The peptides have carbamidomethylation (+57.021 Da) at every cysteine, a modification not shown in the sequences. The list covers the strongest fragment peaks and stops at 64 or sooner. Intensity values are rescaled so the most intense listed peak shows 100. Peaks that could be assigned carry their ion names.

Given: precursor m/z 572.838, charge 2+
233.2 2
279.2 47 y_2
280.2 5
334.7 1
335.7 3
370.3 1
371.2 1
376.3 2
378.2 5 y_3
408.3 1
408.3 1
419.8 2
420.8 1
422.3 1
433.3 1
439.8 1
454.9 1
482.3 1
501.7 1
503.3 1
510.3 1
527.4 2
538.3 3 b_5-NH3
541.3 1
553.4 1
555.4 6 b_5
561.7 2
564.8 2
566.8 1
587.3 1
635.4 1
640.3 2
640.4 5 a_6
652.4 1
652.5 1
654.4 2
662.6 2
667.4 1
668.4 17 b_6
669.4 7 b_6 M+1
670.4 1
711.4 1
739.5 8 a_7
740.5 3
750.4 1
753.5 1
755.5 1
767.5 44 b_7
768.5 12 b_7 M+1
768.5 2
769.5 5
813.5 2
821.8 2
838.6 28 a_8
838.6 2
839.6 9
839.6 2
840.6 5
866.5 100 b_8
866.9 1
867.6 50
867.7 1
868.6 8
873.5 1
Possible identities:
1. VDRALIVVPY (0.99)
Monoisotopic mass: 1143.6652 Da
Intensity explained: 65%
Cleavages seen: 4 of 9
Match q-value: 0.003
Protein match: Serine/arginine-rich splicing factor 11 (SRSF11, Q05519)
Residues: 101-110
Protein's organism: Homo sapiens
Measured neutral mass: 1143.661 Da

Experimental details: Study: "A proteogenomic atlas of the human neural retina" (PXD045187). Sample from Homo sapiens. Recorded for this sample: material: neural retina; clinical group: healthy (no visual impairment). Protease for the digest: chymotrypsin. What were the spectra measured on? timsTOF Pro 2. Expect fragment mass errors of up to 0.5 m/z.